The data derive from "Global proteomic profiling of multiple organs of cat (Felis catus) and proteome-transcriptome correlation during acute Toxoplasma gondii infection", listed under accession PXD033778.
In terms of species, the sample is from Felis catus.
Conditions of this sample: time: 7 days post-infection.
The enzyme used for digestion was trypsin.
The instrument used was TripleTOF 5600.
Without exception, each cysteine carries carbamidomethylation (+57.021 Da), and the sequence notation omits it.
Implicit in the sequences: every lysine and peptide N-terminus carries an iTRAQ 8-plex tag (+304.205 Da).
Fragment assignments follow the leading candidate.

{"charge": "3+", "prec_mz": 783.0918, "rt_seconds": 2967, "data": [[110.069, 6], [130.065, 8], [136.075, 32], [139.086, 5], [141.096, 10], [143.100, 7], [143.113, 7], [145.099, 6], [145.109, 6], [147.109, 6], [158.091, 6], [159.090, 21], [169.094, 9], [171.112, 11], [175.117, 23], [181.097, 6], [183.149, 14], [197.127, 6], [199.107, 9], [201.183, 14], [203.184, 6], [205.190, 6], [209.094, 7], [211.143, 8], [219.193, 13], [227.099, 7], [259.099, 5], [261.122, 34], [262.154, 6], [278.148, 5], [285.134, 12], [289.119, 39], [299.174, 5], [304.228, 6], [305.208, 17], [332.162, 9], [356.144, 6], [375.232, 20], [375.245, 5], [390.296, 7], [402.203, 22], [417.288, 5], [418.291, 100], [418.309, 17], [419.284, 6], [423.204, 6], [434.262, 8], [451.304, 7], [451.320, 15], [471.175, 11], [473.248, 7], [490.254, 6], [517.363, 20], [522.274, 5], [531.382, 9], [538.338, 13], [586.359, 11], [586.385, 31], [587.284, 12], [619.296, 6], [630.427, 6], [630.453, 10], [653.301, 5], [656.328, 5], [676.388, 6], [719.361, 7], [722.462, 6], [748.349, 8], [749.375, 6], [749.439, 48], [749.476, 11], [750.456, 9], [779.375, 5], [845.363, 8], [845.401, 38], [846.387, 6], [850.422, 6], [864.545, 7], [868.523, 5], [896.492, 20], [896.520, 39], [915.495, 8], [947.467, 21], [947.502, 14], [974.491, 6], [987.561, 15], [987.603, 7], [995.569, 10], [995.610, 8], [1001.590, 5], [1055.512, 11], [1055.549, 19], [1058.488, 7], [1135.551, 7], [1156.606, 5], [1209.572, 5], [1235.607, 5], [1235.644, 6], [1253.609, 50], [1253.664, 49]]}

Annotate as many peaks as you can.
- imm Y, 136.08
- y1-NH3, 158.09
- y1, 175.12
- y2, 262.15
- int(PAY), 332.16
- int(PEE), 356.14
- y3, 375.23
- a1, 390.30
- b1, 418.29
- y7++, 423.20
- int(PEED), 471.18
- y4, 490.25
- b3, 586.39
- y5, 619.30
- y6, 748.35
- b4, 749.44
- y7, 845.40
- a5, 868.52
- b5, 896.52
- b6, 995.57
- y9, 1055.55
- y10, 1156.61
- y11-H2O, 1235.64

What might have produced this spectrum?
LPAYFVVPTPLPEEDLSR
Confidence in the match: confident
Also possible: n/a

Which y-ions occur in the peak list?
y1, y2, y3, y4, y5, y6, y7, y9 and y10.

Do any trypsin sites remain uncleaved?
No missed sites.

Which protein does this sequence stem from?
Myotubularin-related protein 12 (MTMR12, A0ABI7YNW5), residues 319 to 336.

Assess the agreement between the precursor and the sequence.
The expected m/z is 783.0999, making the error -10.3 ppm.